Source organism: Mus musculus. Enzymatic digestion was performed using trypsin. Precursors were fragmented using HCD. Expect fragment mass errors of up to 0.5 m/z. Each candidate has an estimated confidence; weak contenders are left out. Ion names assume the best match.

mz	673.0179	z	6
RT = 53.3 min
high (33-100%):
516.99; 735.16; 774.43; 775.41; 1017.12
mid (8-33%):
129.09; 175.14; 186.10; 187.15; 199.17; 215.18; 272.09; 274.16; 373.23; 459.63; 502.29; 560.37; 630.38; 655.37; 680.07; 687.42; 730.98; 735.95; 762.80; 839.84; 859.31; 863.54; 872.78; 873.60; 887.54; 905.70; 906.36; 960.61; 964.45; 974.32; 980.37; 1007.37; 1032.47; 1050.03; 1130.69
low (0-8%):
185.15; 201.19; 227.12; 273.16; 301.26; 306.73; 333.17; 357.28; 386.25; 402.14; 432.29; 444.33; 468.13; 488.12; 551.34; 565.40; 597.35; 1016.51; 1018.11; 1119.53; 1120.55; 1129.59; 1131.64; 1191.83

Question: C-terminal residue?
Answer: Arginine, written R.

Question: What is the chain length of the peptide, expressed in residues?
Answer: 37 residues.

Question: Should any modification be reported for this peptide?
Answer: None to report.

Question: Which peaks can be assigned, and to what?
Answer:
ion	m/z
y_1 +R	175.14
y_2 +V	274.16
y_3 +V	373.23
y_3^2	187.15
y_4 +E	502.29
y_5 +Q	630.38
y_6 +G	687.42
y_7 +S	774.43
y_8 +I	887.54
y_8^2	444.33
y_18^3	655.37
b_2 +GK	186.10
b_3 +D	301.26
b_4 +T	402.14
b_23^3	839.84
y_7 13C	775.41

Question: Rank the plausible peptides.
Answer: GKDTNGSQFFITTKPTPHLDGHHVVFGQVISGQEVVR
Probability: 0.99
Alternatives: none

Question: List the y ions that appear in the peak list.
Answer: y1, y2, y3, y4, y5, y6, y7, y8 and y18.

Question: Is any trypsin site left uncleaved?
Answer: Number missed: 1, directly after K2.

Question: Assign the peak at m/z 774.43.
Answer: At m/z 774.43 the ion is y_7, which denotes the last 7 residues (SGQEVVR), charge 1+.

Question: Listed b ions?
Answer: b2, b3, b4 and b23.